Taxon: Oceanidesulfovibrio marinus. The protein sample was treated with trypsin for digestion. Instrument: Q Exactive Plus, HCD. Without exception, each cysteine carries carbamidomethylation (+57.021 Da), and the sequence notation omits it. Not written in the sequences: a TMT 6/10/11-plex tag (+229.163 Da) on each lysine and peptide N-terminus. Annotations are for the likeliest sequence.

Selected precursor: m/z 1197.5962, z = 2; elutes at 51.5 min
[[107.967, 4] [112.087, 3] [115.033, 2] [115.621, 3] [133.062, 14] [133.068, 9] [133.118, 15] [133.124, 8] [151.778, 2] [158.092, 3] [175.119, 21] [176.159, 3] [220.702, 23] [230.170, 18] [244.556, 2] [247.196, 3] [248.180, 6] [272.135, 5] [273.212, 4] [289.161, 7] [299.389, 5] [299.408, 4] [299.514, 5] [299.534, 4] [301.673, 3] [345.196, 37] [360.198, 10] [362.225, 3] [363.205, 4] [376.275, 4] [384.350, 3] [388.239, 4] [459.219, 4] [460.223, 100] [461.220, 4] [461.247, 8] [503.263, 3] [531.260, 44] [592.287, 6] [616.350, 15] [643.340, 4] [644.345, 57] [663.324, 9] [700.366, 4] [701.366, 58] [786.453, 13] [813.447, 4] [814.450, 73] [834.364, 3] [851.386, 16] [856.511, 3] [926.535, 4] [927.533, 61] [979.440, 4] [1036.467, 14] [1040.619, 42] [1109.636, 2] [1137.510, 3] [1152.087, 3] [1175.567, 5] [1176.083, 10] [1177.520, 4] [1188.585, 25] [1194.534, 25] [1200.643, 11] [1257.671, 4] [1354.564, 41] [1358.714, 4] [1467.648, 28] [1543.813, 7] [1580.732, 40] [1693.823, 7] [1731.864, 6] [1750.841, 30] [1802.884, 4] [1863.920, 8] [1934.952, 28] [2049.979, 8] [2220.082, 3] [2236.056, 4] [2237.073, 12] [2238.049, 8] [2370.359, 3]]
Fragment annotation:
175.12 → y1
289.16 → y2
360.20 → y3
461.25 → y4
592.29 → y5
663.32 → y6
851.39 → y8
979.44 → y9
1036.47 → y10
1137.51 → y11
1194.53 → y12
1354.56 → y13
1467.65 → y14
1580.73 → y15
1693.82 → y16
1750.84 → y17
1863.92 → y18
1934.95 → y19
2049.98 → y20
345.20 → b1
460.22 → b2
531.26 → b3
644.35 → b4
701.37 → b5
814.45 → b6
927.53 → b7
1040.62 → b8
1200.64 → b9
1257.67 → b10
1358.71 → b11
1731.86 → b15
1802.88 → b16
2220.08 → b20
158.09 → y1-17
272.14 → y2-17
834.36 → y8-17
503.26 → a3
616.35 → a4
786.45 → a6
1188.59 → precursor-18^2+
112.09 → immonium R-17
230.17 → cleaved tag
Peptide: DDALGILICGTGQGMAMTANR
Confidence: 0.99
Modifications: only the fixed ones
Elemental formula: C95[13C]4H169N28[15N]O33S3
Precursor error: +3.1 ppm
Matched intensity: 80%
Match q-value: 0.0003
Protein: Ribose 5-phosphate isomerase B (rpiB, A0A6P1ZMN2)
Neutral mass: 2393.178 Da
Order not fixed by the main ion series: G14-M15